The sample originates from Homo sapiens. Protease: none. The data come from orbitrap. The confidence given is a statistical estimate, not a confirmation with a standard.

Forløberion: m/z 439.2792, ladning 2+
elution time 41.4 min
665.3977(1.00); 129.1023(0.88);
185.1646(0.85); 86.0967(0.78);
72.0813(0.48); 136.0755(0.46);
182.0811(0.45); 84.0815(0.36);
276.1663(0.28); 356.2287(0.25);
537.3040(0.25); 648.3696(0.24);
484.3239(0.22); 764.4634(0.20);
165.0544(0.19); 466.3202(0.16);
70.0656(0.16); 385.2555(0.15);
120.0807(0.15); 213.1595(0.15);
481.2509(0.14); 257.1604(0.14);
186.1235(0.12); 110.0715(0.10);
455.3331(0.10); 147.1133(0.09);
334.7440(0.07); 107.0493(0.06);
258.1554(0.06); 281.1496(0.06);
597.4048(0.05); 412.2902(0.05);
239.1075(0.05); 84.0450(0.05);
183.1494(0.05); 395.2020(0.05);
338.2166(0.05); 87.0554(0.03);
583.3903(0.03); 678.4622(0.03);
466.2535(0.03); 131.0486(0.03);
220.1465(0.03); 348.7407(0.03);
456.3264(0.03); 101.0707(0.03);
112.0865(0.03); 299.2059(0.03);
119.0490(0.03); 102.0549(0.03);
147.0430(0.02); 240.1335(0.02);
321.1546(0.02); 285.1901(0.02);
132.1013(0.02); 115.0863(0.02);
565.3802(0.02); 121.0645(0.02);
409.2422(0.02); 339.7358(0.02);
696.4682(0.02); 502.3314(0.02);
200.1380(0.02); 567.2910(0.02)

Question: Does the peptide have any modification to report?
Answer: No modification to report.

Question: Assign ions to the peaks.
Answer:
y1: 182.0811
y2: 281.1496
y3: 409.2422
y5: 537.3040
y6: 665.3977
y7: 764.4634
b2: 213.1595
b4: 412.2902
b6: 597.4048
b6 2+: 299.2059
b7: 696.4682
b7 2+: 348.7407
y6-NH3: 648.3696
b7-H2O: 678.4622
b7-H2O 2+: 339.7358
a2: 185.1646
internal GK: 186.1235
internal KA: 200.1380
internal KAG: 257.1604
internal GKV: 285.1901
internal VKAG: 356.2287
internal KAGK: 385.2555
V immonium: 72.0813
K-NH3 immonium: 84.0815
L/I immonium: 86.0967
Y immonium: 136.0755

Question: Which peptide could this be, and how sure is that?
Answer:
  LVKAGKVY, probability 99%